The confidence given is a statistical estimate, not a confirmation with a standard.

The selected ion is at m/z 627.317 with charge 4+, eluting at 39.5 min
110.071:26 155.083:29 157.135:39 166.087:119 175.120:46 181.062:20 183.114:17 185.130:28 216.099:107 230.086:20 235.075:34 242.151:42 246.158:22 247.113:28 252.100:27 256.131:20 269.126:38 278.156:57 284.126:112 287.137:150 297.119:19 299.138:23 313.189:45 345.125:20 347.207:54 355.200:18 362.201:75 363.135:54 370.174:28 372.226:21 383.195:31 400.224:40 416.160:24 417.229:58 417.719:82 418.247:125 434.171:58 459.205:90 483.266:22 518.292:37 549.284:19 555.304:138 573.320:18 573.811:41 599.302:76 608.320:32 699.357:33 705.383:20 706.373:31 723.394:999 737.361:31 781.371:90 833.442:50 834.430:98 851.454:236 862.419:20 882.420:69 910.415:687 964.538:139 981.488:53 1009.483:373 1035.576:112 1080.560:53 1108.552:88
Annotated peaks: 175.120 = y1 | 246.158 = y2 | 347.207 = y3 | 418.247 = y4 | 555.304 = y5 | 278.156 = y5++ | 723.394 = y7 | 362.201 = y7++ | 851.454 = y8 | 964.538 = y9 | 1035.576 = y10 | 518.292 = y10++ | 699.357 = y13++ | 705.383 = y7-H2O | 706.373 = y7-NH3 | 833.442 = y8-H2O | 834.430 = y8-NH3 | 417.229 = y8-H2O++ | 417.719 = y8-NH3++ | 573.320 = y11-H2O++ | 573.811 = y11-NH3++ | 155.083 = internal PG | 157.135 = internal AI-CO | 185.130 = internal AI | 216.099 = internal SQ | 235.075 = internal M(+15.99)S | 242.151 = internal IQ | 247.113 = internal VM(+15.99) | 269.126 = internal SQA-H2O | 284.126 = internal PGE | 287.137 = internal SQA | 313.189 = internal QAI | 345.125 = internal M(+15.99)SQ-H2O | 363.135 = internal M(+15.99)SQ | 383.195 = internal PGEV | 400.224 = internal SQAI | 434.171 = internal M(+15.99)SQA | 549.284 = internal PAHATA | 110.071 = imm H
First choice: (+43.01)-MERPAPGEVVM(+15.99)SQAIQPAHATAR, probability 85%; else something else, probability 15%
Modifications: carbamylation on the N-terminus and oxidation on M11; Intensity explained: 62%

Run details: Species sampled: Homo sapiens. Protease used: trypsin. Fragmentation: HCD.